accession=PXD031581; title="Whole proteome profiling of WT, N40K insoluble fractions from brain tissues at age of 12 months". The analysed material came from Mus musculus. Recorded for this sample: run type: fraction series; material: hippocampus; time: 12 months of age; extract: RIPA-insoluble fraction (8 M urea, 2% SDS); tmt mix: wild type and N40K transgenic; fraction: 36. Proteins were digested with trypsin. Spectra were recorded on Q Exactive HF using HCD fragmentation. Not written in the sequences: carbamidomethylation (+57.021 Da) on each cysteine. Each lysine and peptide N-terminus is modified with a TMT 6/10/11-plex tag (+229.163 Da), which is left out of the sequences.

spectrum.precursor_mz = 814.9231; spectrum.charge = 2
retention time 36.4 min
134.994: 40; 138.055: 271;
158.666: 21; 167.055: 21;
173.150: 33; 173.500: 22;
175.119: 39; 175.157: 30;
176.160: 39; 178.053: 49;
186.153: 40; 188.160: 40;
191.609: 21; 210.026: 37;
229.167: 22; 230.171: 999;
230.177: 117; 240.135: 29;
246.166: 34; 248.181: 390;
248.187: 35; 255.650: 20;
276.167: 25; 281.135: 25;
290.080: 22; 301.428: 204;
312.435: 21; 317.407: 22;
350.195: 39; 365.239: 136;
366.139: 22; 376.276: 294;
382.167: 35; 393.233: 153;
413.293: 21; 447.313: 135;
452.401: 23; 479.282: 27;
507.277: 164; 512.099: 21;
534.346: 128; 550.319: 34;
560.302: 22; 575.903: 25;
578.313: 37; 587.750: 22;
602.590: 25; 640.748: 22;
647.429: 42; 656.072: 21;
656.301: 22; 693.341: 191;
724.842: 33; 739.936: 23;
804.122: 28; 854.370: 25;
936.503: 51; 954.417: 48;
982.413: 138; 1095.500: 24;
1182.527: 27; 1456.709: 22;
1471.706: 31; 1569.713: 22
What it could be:
1. YNADCELSAK, 0.99
Modified residues: only the fixed ones
Precursor error: +2.1 ppm
Bond coverage: 8 of 9
Taxon: Mus musculus
Fragment assignments: y1+ at 376.276; y2+ at 447.313; y3+ at 534.346; y4+ at 647.429; y6+ at 936.503; b1+ at 393.233; b2+ at 507.277; b3+ at 578.313; b4+ at 693.341; b6+ at 982.413; b7+ at 1095.500; b8+ at 1182.527; b3-H2O+ at 560.302; a1+ at 365.239; a2+ at 479.282; a3+ at 550.319; a6+ at 954.417; intact tag at 230.171